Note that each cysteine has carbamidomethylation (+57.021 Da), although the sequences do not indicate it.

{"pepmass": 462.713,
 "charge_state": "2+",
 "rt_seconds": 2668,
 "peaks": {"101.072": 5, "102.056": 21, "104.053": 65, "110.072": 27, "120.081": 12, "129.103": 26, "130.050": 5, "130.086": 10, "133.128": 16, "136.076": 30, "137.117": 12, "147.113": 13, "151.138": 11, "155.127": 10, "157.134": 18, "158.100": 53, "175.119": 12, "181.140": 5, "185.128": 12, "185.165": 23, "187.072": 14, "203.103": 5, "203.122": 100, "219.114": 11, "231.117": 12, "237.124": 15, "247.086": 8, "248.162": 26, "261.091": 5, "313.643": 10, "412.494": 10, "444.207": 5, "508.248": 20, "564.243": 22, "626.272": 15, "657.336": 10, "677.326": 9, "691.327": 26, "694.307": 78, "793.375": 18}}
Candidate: MVGEMETK
Match confidence: almost certain
Mods: none | Formula: C37H65N9O14S2 | Matched intensity: 51% | Bonds covered: 5 of 7 | Organism: Homo sapiens | Precursor neutral mass: 923.411 Da | Stretches of unproven order: G3-E4, M5-E6
Explained peaks: 147.113 y1, 248.162 y2, 508.248 y4, 694.307 y6, 793.375 y7, 231.117 b2, 129.103 y1-H2O, 130.086 y1-NH3, 203.122 a2, 187.072 GE internal, 261.091 EM internal, 102.056 imm. E, 104.053 imm. M

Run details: Biological source: Homo sapiens. Sample conditions: material: cultured cells; method: SILAC triplex (light, medium, heavy), Q Exactive HCD DDA; mixed cell types: embryonic stem cells, embryonic stem cell-derived MSC, bone marrow-derived MSC; extract: nuclear protein fraction; fraction: 2. Proteolysis: trypsin. Which fragmentation method? HCD.